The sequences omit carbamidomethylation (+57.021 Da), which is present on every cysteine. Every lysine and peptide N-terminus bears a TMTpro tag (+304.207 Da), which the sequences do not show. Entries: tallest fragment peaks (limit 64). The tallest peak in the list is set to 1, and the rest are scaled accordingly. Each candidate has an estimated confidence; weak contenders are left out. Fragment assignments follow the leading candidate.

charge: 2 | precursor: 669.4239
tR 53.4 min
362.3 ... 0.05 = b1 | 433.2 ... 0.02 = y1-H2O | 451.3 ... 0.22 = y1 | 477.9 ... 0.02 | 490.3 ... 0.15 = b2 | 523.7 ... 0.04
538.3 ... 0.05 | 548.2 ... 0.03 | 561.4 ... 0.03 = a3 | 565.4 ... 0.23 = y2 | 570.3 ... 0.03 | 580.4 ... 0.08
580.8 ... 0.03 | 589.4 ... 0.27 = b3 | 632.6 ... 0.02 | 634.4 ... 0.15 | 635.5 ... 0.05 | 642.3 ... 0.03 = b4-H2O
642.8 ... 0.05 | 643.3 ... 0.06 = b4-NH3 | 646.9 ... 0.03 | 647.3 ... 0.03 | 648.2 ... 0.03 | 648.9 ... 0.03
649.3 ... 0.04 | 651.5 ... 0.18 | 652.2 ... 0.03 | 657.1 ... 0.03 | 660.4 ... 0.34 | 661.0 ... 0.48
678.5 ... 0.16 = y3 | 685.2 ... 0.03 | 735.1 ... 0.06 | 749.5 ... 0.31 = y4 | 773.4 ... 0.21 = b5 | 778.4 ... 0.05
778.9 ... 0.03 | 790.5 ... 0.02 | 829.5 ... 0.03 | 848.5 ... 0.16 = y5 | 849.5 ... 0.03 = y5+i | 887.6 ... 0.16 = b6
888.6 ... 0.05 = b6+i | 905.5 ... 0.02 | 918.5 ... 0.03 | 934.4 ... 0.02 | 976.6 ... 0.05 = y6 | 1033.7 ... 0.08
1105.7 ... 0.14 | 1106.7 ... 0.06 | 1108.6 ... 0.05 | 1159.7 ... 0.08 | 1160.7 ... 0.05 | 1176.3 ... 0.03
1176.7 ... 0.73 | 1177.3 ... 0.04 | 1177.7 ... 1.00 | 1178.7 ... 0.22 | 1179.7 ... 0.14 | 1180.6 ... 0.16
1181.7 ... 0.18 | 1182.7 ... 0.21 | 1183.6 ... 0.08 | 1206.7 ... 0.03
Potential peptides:
1) GQVALNK [secure, 99%]
Formula: C47[13C]14H106N12[15N]4O16 | Calculated monoisotopic mass: 1336.8324 Da | Matched intensity: 29% | Cleavages seen: 6 of 6 | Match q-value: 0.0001 | Protein: Putative ABC transporter integral membrane protein (KY5_0645, A0A291Q2B4) | Protein positions: 132-138

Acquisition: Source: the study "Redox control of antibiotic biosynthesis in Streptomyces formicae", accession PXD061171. The sample was obtained from Streptomyces formicae. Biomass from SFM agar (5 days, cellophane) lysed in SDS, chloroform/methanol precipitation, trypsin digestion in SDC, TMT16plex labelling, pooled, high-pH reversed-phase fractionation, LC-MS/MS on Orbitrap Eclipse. Recorded for this sample: material: whole-cell biomass; medium: SFM agar; time: 5 days growth. Digestion was done with trypsin. Tandem mass spectra were obtained on Orbitrap Eclipse by means of CID fragmentation. MS2 resolution: low (0.5 m/z tolerance).